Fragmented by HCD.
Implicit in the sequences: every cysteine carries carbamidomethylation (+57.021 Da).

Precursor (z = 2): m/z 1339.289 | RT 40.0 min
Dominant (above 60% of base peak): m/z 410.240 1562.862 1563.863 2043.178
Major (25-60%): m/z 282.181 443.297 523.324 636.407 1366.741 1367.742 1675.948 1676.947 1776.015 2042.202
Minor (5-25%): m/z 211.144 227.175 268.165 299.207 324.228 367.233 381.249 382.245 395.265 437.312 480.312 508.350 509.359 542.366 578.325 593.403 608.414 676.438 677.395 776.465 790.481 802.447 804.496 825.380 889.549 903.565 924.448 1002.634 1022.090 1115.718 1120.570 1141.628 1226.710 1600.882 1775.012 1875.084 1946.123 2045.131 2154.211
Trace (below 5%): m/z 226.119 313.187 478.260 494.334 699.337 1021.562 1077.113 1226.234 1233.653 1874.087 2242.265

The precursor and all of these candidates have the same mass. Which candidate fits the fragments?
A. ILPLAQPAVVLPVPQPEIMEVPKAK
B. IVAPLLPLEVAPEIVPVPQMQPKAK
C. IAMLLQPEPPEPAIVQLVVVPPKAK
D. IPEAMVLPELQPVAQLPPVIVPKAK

A

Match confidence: 0.99
Peak identities: {"b2": 227.175, "internal PAV": 268.165, "internal PLA": 282.181, "internal LAQ": 313.187, "b3": 324.228, "internal PAVV": 367.233, "internal LPLA": 395.265, "internal PLAQ": 410.240, "b4": 437.312, "y4": 443.297, "b5": 508.350, "y5": 542.366, "internal PLAQPA": 578.325, "a6": 608.414, "b6": 636.407, "internal PEIMEV": 699.337, "y7": 802.447, "b8": 804.496, "b9": 903.565, "b10": 1002.634, "y20-17^2": 1077.113, "b11": 1115.718, "y10": 1141.628, "y12": 1366.741, "y12+i": 1367.742, "y14": 1562.862, "y14+i": 1563.863, "y15": 1675.948, "y15+i": 1676.947, "y16": 1775.012, "y16+i": 1776.015, "y17": 1874.087, "y17+i": 1875.084}